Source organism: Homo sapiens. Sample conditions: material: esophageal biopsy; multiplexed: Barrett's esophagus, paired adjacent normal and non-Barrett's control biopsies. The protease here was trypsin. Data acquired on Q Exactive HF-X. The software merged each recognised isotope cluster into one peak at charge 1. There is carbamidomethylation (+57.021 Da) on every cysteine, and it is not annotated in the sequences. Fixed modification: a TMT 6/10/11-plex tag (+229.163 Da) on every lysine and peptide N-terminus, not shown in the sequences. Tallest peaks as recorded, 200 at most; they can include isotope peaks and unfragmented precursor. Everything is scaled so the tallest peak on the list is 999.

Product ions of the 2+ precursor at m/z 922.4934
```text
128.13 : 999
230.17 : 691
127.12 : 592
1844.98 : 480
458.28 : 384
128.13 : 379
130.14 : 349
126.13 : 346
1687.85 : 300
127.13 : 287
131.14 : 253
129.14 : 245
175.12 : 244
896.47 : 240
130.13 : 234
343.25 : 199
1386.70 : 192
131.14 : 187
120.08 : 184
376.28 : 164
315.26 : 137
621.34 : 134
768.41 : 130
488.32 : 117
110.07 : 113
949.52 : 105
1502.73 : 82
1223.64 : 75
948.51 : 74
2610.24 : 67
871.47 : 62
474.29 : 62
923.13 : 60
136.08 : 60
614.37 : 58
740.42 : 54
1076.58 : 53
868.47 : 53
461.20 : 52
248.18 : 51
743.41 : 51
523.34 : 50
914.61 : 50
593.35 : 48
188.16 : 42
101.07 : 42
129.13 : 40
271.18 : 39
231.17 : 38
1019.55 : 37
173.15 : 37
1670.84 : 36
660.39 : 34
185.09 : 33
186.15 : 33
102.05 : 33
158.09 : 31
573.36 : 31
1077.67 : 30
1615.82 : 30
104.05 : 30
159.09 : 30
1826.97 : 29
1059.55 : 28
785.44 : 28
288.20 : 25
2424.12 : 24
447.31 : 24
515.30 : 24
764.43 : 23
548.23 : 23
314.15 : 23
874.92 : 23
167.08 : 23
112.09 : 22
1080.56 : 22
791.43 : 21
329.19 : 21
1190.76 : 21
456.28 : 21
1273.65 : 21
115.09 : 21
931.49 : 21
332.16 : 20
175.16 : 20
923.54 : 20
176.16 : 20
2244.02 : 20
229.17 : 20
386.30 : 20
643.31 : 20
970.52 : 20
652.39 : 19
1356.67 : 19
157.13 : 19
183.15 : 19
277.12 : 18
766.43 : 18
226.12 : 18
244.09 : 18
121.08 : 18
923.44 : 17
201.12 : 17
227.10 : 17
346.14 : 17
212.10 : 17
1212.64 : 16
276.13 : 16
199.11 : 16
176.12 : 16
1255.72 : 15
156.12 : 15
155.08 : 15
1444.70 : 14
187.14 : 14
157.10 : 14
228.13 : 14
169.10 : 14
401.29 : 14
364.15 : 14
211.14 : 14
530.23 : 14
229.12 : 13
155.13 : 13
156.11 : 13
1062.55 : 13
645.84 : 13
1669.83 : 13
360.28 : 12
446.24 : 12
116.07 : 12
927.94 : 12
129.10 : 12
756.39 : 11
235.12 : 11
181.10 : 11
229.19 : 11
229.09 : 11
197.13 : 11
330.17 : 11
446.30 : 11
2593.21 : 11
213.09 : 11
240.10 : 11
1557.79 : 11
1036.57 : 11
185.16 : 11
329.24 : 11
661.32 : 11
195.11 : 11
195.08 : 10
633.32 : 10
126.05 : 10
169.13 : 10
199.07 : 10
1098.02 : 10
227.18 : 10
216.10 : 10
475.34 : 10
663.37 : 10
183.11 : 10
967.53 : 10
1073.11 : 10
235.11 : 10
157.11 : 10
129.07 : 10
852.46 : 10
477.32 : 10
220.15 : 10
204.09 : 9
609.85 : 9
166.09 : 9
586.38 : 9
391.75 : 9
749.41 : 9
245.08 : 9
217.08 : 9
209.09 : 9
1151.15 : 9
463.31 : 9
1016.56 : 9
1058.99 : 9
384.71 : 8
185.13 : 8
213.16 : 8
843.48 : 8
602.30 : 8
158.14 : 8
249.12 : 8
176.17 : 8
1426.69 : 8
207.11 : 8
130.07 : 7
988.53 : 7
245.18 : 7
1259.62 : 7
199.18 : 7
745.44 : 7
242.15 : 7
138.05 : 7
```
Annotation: 175.12 [y1]; 288.20 [y2]; 401.29 [y3]; 488.32 [y4]; 764.43 [y6]; 948.51 [y8]; 1076.58 [y9]; 1223.64 [y10]; 1386.70 [y11]; 343.25 [b1]; 458.28 [b2]; 621.34 [b3]; 768.41 [b4]; 896.47 [b5]; 1080.56 [b7]; 1356.67 [b9]; 157.11 [y1-H2O]; 158.09 [y1-NH3]; 271.18 [y2-NH3]; 931.49 [y8-NH3]; 1059.55 [y9-NH3]; 1062.55 [b7-H2O]; 315.26 [a1]; 593.35 [a3]; 740.42 [a4]; 868.47 [a5]; 314.15 [internal PSF-H2O]; 330.17 [internal ESL]; 332.16 [internal PSF]; 346.14 [internal SFE-H2O]; 364.15 [internal SFE]; 461.20 [internal PSFE]; 548.23 [internal PSFES]; 661.32 [internal PSFESL]; 101.07 [imm(Q)]; 102.05 [imm(E)]; 112.09 [imm(R-NH3)]; 120.08 [imm(F)]; 136.08 [imm(Y)]; 230.17 [tag ion]; 126.13 [reporter]; 127.12 [reporter]; 127.13 [reporter]; 128.13 [reporter]; 128.13 [reporter]; 129.13 [reporter]; 129.14 [reporter]; 130.13 [reporter]; 130.14 [reporter]; 131.14 [reporter]; 131.14 [reporter]; 121.08 [imm(F) 13C]; 176.12 [y1 13C]; 231.17 [tag ion 13C]
Interpretation: LDYFQPSFESLIR (almost certain)
Elemental formula: C84[13C]4H131N18[15N]O24
Monoisotopic mass: 1842.9719 Da
Precursor error: +0.2 ppm
Matched intensity: 67%
Bond coverage: 10 of 12
From protein: Bridging integrator 3 (BIN3, Q9NQY0)
Order not shown by the fragments: P6-S7, F8-E9